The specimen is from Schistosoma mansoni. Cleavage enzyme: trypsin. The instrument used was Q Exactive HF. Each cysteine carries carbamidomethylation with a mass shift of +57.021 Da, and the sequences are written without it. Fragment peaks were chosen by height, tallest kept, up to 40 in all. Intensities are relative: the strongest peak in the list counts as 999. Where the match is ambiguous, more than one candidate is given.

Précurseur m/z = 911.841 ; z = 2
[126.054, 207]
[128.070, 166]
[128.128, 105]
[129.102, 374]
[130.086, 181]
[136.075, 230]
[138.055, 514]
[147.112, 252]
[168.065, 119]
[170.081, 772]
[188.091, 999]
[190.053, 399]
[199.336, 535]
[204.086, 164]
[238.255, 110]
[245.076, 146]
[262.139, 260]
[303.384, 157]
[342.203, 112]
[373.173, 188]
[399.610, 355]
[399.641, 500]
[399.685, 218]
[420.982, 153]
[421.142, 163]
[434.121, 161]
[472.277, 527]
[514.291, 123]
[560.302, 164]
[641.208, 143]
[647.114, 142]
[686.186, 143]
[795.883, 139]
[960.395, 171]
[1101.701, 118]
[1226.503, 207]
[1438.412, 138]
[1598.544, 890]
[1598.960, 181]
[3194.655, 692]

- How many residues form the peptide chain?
  Length: 13 residues.

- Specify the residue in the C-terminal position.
  Lysine [K].

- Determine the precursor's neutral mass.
  The neutral mass is 1821.667 Da, from (m/z − 1.00728) × 2.

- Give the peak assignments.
  147.112 y1 +K
262.139 y2 +D
960.395 y7
1226.503 y9 +EH
190.053 b1 +[Acetyl]-M[Oxidation]
434.121 b3 +DE
129.102 y1-H2O
130.086 y1-NH3
373.173 y3-H2O
136.075 immonium Y

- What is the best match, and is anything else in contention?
  [Acetyl]-M[Oxidation]DEYEHYNYEEDK
Assignment confidence: very strong

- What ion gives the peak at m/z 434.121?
  mz=434.121; ion=b3; description=the first 3 residues (MDE), charge 1+